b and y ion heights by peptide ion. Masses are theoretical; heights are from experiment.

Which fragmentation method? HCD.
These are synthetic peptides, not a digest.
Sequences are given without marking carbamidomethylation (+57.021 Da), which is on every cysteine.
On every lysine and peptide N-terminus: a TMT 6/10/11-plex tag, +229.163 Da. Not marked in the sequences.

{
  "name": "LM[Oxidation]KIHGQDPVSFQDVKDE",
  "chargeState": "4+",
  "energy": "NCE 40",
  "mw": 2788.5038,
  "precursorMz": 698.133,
  "data": [[148.060,2,"y1"],[263.087,4,"y2"],[343.254,8,"b1"],[366.568,7,"b5³⁺"],[385.576,6,"b6³⁺"],[424.277,12,"b3²⁺"],[428.262,11,"b7³⁺"],[466.604,100,"b8³⁺"],[480.819,21,"b4²⁺"],[498.955,8,"b9³⁺"],[549.349,22,"b5²⁺"],[577.860,11,"b6²⁺"],[620.345,56,"y3"],[641.889,14,"b7²⁺"],[699.402,82,"b8²⁺"],[719.414,32,"y4"],[747.929,6,"b9²⁺"],[797.463,5,"b10²⁺"],[816.426,4,"y17³⁺"],[834.441,38,"y5"],[840.979,1,"b11²⁺"],[847.548,2,"b3"],[960.632,1,"b4"],[962.499,9,"y6"],[1109.568,5,"y7"],[1196.600,7,"y8"]]
}

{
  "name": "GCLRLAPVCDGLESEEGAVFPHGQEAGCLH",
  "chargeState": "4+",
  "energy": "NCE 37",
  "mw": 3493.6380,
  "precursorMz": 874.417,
  "data": [[156.077,100,"y1"],[269.161,13,"y2"],[429.191,4,"y3"],[450.768,8,"b6²⁺"],[504.719,31,"y9²⁺"],[548.829,18,"b8²⁺"],[553.246,25,"y10²⁺"],[557.250,11,"y5"],[626.780,6,"y11²⁺"],[628.844,11,"b9²⁺"],[686.357,50,"b10²⁺"],[714.868,41,"b11²⁺"],[771.410,56,"b12²⁺"],[835.931,72,"b13²⁺"],[871.373,39,"y8"],[879.447,27,"b14²⁺"],[900.529,8,"b6"],[943.969,29,"b15²⁺"],[1008.490,26,"b16²⁺"],[1037.001,46,"b17²⁺"],[1072.519,58,"b18²⁺"],[1105.484,26,"y10"],[1122.053,29,"b19²⁺"],[1195.588,10,"b20²⁺"],[1252.553,8,"y11"]]
}

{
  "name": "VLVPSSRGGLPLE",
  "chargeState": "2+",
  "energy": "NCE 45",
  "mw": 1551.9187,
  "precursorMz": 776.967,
  "data": [[148.060,4,"y1"],[261.145,16,"y2"],[329.239,100,"b1"],[358.197,23,"y3"],[442.323,72,"b2"],[471.281,2,"y4"],[484.808,2,"b7²⁺"],[541.391,38,"b3"],[541.830,1,"b9²⁺"],[585.324,1,"y6"],[725.476,2,"b5"],[741.425,1,"y7"],[812.508,1,"b6"],[828.457,2,"y8"],[915.489,1,"y9"],[1012.542,13,"y10"],[1111.611,4,"y11"],[1224.695,5,"y12"]]
}

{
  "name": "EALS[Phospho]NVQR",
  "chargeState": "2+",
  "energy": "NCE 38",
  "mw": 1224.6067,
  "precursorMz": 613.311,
  "data": [[175.119,100,"y1"],[303.178,14,"y2"],[359.213,35,"b1"],[402.246,10,"y3"],[430.250,27,"b2"],[516.289,9,"y4"],[543.334,19,"b3"]]
}

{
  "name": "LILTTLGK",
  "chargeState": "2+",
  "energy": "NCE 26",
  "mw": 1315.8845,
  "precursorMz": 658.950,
  "data": [[343.254,86,"b1"],[376.276,17,"y1"],[433.297,80,"y2"],[456.338,100,"b2"],[546.381,39,"y3"],[569.422,79,"b3"],[647.429,57,"y4"],[670.470,43,"b4"],[748.477,99,"y5"],[771.518,35,"b5"],[861.561,98,"y6"],[884.602,43,"b6"],[941.623,13,"b7"],[974.645,90,"y7"]]
}

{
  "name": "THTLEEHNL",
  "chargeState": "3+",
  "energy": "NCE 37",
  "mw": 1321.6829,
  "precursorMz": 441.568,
  "data": [[132.102,13,"y1"],[234.642,63,"b2²⁺"],[246.145,14,"y2"],[285.166,65,"b3²⁺"],[331.218,68,"b1"],[341.708,18,"b4²⁺"],[383.204,25,"y3"],[406.229,54,"b5²⁺"],[468.277,100,"b2"],[470.750,42,"b6²⁺"],[512.246,4,"y4"],[539.280,14,"b7²⁺"],[569.324,41,"b3"],[641.289,15,"y5"],[682.409,15,"b4"],[754.373,5,"y6"],[811.451,35,"b5"],[940.494,35,"b6"]]
}

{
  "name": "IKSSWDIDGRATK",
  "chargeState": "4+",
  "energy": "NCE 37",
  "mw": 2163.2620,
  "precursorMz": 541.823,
  "data": [[343.254,2,"b1"],[350.760,3,"b2²⁺"],[376.276,5,"y1"],[381.245,100,"y5²⁺"],[394.276,2,"b3²⁺"],[437.792,4,"b4²⁺"],[477.323,6,"y2"],[495.301,19,"y7²⁺"],[530.831,4,"b5²⁺"],[539.644,3,"b10³⁺"],[548.361,10,"y3"],[552.814,2,"y8²⁺"],[588.345,41,"b6²⁺"],[608.012,3,"y12³⁺"],[644.887,4,"b7²⁺"],[645.854,2,"y9²⁺"],[689.370,1,"y10²⁺"],[702.400,54,"b8²⁺"],[730.911,2,"b9²⁺"],[732.886,3,"y11²⁺"]]
}

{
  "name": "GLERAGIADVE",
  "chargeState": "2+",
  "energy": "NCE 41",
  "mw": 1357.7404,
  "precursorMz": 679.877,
  "data": [[148.060,15,"y1"],[247.129,9,"y2"],[287.192,11,"b1"],[400.276,15,"b2"],[407.243,5,"b6²⁺"],[463.785,9,"b7²⁺"],[499.303,13,"b8²⁺"],[529.318,22,"b3"],[556.817,100,"b9²⁺"],[606.351,3,"b10²⁺"],[685.419,5,"b4"],[813.478,4,"b6"],[830.437,6,"y8"],[1072.563,4,"y10"],[1112.626,5,"b9"]]
}